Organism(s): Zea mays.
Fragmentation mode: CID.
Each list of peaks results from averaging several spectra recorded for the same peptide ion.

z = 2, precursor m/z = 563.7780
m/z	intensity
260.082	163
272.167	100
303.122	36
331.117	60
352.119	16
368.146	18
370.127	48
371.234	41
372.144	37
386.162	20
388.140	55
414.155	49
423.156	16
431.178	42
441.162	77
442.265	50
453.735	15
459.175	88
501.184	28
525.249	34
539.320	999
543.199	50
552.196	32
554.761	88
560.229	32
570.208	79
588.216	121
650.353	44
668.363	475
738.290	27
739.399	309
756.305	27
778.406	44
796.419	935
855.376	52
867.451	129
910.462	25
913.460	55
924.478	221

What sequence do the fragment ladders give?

From precursor m/z 563.7780 and charge 2+, the neutral mass comes to 1125.541 Da.

With water plus a proton (19.018) as the starting point, the y ladder from the C-terminus reads:
y2 272.167: +253.149 = a gap (could be P + R, in either order)
y3 371.234: +99.067 = V
y4 442.265: +71.031 = A
y5 539.320: +97.055 = P
y6 668.363: +129.043 = E
y7 739.399: +71.036 = A
y8 796.419: +57.020 = G
y9 867.451: +71.032 = A
y10 924.478: +57.027 = G
End of the y ladder to MH+: 202.07 = a gap (could be A + M, or C + V, or D + S, in either order)

The b series is read from the N-terminus and starts from a proton (1.007):
b ion 260.082: +259.075 = a gap, left open
b ion 331.117: +71.035 = A
b ion 388.140: +57.023 = G
b ion 459.175: +71.035 = A
b ion 588.216: +129.041 = E
b ion 756.305: +168.089 = a gap (could be A + P, in either order)
b ion 855.376: +99.071 = V
The whole peptide (MH+ - H2O) lies 253.16 above the last b ion, matching a gap (could be P + R, in either order)

Result: {202.07}GAGAEPAV{253.149}, incomplete where a mass is shown.

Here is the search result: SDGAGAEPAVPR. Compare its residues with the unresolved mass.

Gap 202.07 -> SD (202.059)
Gap 253.149 -> PR (253.154)
Peptide mass: 1125.541 Da (calculated).

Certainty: 0.99
Assignments: 272.17 (y2) | 371.23 (y3) | 442.27 (y4) | 539.32 (y5) | 668.36 (y6) | 739.40 (y7) | 796.42 (y8) | 867.45 (y9) | 924.48 (y10) | 260.08 (b3) | 331.12 (b4) | 388.14 (b5) | 459.18 (b6) | 588.22 (b7) | 756.31 (b9) | 855.38 (b10) | 650.35 (y6-H2O) | 778.41 (y8-H2O) | 453.74 (y10-H2O++) | 370.13 (b5-H2O) | 441.16 (b6-H2O) | 570.21 (b7-H2O) | 738.29 (b9-H2O) | 303.12 (a4) | 431.18 (a6) | 560.23 (a7) | 554.76 (prec-H2O++)